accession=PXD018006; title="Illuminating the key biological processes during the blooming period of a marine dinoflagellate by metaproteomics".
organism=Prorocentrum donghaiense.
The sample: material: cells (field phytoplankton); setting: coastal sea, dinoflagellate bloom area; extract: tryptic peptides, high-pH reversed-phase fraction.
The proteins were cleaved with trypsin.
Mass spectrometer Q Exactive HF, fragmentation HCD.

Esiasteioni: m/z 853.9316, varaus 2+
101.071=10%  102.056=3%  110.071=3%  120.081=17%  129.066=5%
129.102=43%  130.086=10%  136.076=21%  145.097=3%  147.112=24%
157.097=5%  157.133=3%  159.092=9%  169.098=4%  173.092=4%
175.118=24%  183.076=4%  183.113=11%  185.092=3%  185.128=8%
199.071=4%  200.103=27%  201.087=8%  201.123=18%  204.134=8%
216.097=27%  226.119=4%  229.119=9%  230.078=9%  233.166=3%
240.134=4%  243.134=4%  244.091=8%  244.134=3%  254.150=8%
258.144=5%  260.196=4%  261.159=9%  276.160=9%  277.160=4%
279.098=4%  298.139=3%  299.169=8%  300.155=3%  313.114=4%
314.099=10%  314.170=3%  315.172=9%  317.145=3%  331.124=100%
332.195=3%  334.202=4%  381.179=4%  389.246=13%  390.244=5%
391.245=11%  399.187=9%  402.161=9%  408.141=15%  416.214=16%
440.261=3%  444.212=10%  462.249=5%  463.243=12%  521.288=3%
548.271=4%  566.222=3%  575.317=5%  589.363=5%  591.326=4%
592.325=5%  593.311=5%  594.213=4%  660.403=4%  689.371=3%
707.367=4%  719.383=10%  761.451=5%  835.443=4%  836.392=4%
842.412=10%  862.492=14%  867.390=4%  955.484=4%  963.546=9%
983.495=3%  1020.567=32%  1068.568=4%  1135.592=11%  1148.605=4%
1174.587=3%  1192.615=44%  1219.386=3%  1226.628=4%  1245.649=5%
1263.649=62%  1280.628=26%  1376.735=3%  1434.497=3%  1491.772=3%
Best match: none found
Observed mass: 1705.849 Da